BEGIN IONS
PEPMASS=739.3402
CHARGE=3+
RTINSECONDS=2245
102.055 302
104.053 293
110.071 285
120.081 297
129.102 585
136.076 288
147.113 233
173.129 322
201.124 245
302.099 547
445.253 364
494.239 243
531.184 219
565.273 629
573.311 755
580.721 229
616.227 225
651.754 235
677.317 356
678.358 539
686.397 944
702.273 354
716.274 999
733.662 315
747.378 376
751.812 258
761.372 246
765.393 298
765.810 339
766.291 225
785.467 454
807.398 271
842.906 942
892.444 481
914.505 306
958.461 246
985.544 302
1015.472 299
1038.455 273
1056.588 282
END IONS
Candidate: ADDMVYQEAVAAEVIQVNGR, carrying a calcium ion in place of two protons (+37.947 Da) at an undetermined site
Certainty: 90%
From protein: Small ribosomal subunit protein eS28 (rps28e, Q6LZI8)
Protein's organism: Methanococcus maripaludis
Annotated peaks: [(445.253, "y4+"), (573.311, "y5+"), (686.397, "y6+"), (785.467, "y7+"), (914.505, "y8+"), (985.544, "y9+"), (1056.588, "y10+"), (761.372, "y14++"), (842.906, "y15++"), (892.444, "y16++"), (1015.472, "y18++"), (677.317, "y18+++"), (302.099, "b3+"), (733.662, "p-NH3+++"), (102.055, "imm. E"), (104.053, "imm. M"), (136.076, "imm. Y")]

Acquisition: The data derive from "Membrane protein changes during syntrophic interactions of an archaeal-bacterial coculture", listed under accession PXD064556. The study's record names Nitratidesulfovibrio vulgaris str. Hildenborough and Methanococcus maripaludis S2. The sample: treatment: monoculture; material: whole cells; medium: CCMA medium, anaerobic, 37 °C; time: stationary phase. Proteins were subjected to digestion with trypsin. Instrument = Orbitrap Exploris 480; fragmentation = HCD.